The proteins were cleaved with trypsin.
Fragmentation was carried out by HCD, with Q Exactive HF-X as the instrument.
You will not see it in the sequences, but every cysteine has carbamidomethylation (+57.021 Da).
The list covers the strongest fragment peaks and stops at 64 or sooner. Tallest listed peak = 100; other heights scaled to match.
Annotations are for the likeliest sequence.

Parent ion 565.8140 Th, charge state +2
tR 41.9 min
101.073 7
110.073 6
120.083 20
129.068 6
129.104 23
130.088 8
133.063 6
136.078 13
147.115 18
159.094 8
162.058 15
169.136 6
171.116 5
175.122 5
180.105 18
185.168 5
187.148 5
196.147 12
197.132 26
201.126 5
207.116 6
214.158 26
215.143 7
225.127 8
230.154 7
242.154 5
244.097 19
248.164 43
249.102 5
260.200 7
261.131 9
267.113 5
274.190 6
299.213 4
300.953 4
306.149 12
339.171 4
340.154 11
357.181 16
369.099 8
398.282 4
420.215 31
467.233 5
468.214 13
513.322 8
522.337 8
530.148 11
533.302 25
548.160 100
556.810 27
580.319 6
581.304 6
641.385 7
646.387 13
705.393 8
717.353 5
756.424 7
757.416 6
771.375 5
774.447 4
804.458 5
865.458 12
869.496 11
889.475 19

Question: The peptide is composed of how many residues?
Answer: It has 10 residues.

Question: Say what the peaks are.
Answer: 101.07 is a1; 129.10 is y1-H2O; 130.09 is y1-NH3; 147.12 is y1; 171.12 is internal IG; 214.16 is a2; 225.13 is b2-NH3; 230.15 is y2-H2O; 242.15 is b2; 244.10 is internal DQ; 248.16 is y2; 339.17 is b3-H2O; 340.15 is b3-NH3; 357.18 is b3; 420.22 is y4; 467.23 is b4-H2O; 468.21 is b4-NH3; 533.30 is y5; 556.81 is p-H2O++; 580.32 is b5-H2O; 581.30 is b5-NH3; 646.39 is y6; 757.42 is y7-NH3; 774.45 is y7; 865.46 is b8-H2O; 889.48 is y8

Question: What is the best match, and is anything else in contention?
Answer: QIDQLIGDTK (very high)

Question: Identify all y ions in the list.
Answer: y1, y2, y4, y5, y6, y7 and y8.

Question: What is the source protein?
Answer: SsrA-binding protein (smpB, A0A1D2LX10, Brochothrix thermosphacta), residues 90 to 99.

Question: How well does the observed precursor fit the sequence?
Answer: From the calculated m/z, 565.8062, an error of +13.7 ppm follows.

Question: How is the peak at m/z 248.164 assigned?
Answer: The annotation at m/z 248.164 is y2, which stands for the last 2 residues (TK), charge 1+.